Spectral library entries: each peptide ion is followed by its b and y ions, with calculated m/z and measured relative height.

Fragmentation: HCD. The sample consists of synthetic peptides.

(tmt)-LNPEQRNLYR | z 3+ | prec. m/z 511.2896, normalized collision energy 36
175.119	47 = y1
338.182	10 = y2
343.254	19 = b1
361.209	3 = y5++
425.238	100 = y6++
451.266	7 = y3
457.297	82 = b2
484.280	10 = b6++
538.286	11 = y8++
541.301	24 = b7++
554.350	3 = b3
565.309	18 = y4
595.307	11 = y9++
597.843	22 = b8++
679.375	20 = b9++
683.393	38 = b4
811.451	3 = b5
849.469	1 = y6

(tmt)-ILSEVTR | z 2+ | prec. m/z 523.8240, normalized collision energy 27
175.119	70 = y1
276.167	5 = y2
343.254	35 = b1
375.235	39 = y3
456.338	21 = b2
504.278	4 = y4
543.370	18 = b3
591.310	17 = y5
672.413	100 = b4
704.394	54 = y6
771.481	56 = b5
872.529	33 = b6

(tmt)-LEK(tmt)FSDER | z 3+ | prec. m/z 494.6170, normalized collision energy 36
175.119	27 = y1
304.162	93 = y2
343.254	4 = b1
415.281	6 = b3++
472.297	4 = b2
488.815	5 = b4++
505.777	2 = y6++
532.331	5 = b5++
570.298	3 = y7++
589.845	100 = b6++
654.366	11 = b7++

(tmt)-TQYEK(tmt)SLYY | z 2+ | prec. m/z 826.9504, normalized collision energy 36
331.218	58 = b1
345.145	5 = y2
459.276	82 = b2
554.824	36 = b5++
598.340	100 = b6++
622.340	41 = b3
654.882	66 = b7++
736.414	29 = b8++
751.382	79 = b4
902.518	35 = y5
1031.561	28 = y6
1108.640	8 = b5
1194.624	21 = y7
1322.683	16 = y8

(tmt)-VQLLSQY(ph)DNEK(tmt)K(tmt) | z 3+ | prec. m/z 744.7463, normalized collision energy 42
329.239	74 = b1
367.270	19 = y2++
376.276	63 = y1
431.792	10 = y3++
457.297	100 = b2
488.813	47 = y4++
546.327	5 = y5++
570.381	65 = b3
683.465	39 = b4
733.534	10 = y2
770.497	13 = b5
775.387	9 = y8++
831.929	3 = y9++
862.576	5 = y3
888.471	2 = y10++
898.556	8 = b6
976.619	7 = y4
1091.646	4 = y5
1141.586	2 = b7
1256.613	3 = b8
1549.766	4 = y8

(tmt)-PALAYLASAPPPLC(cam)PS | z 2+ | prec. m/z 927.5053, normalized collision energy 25
203.103	37 = y2
363.133	18 = y3
511.344	3 = b3
573.270	4 = y5
582.381	5 = b4
670.323	16 = y6
745.445	7 = b5
767.376	100 = y7
838.413	3 = y8
858.529	13 = b6
929.566	16 = b7
1016.598	16 = b8
1087.635	47 = b9
1184.688	4 = b10

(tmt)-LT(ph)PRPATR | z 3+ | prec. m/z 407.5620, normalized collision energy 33
175.119	5 = y1
222.632	2 = y4++
300.682	1 = y5++
343.254	3 = b1
349.209	100 = y6++
389.215	2 = b4++
444.257	18 = y4
524.268	1 = b2

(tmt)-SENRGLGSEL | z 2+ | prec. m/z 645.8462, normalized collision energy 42
132.102	43 = y1
261.145	12 = y2
317.202	57 = b1
348.177	7 = y3
366.206	7 = y7++
387.209	33 = b5++
405.198	7 = y4
443.751	17 = b6++
446.245	100 = b2
472.262	29 = b7++
515.778	38 = b8++
518.282	2 = y5
560.288	55 = b3
575.304	5 = y6
580.299	93 = b9++
716.389	10 = b4
731.405	19 = y7
773.410	5 = b5
845.448	86 = y8
943.516	5 = b7
974.490	36 = y9
1030.548	5 = b8

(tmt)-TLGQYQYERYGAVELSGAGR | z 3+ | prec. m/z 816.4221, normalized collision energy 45
175.119	71 = y1
232.140	14 = y2
303.178	10 = y3
331.218	70 = b1
360.199	21 = y4
444.302	38 = b2
447.231	23 = y5
501.323	52 = b3
560.315	41 = y6
618.328	5 = y12++
629.382	100 = b4
684.859	2 = b9++
689.358	17 = y7
788.426	10 = y8
792.445	27 = b5
794.901	6 = b11++
830.420	8 = b12++
859.463	11 = y9
879.954	2 = b13++
916.485	30 = y10
920.504	26 = b6
944.476	4 = b14++
1044.534	2 = b16++
1079.548	23 = y11
1083.567	5 = b7
1212.610	5 = b8

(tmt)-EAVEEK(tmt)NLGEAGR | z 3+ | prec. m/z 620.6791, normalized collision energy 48
175.119	100 = y1
232.140	16 = y2
303.178	78 = y3
359.213	98 = b1
430.250	90 = b2
432.220	6 = y4
489.242	26 = y5
529.318	43 = b3
537.317	2 = y8++
572.834	13 = b6++
602.326	18 = y6
629.856	14 = b7++
658.361	31 = b4
686.398	3 = b8++
714.909	5 = b9++
716.369	10 = y7
787.404	16 = b5
843.459	3 = b12++

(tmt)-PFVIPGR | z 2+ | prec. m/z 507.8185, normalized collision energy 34
175.119	88 = y1
232.140	3 = y2
327.223	1 = b1
329.193	56 = y3
442.277	22 = y4
474.291	35 = b2
541.346	19 = y5
573.360	100 = b3
686.444	88 = b4
688.414	17 = y6
783.497	1 = b5
840.518	22 = b6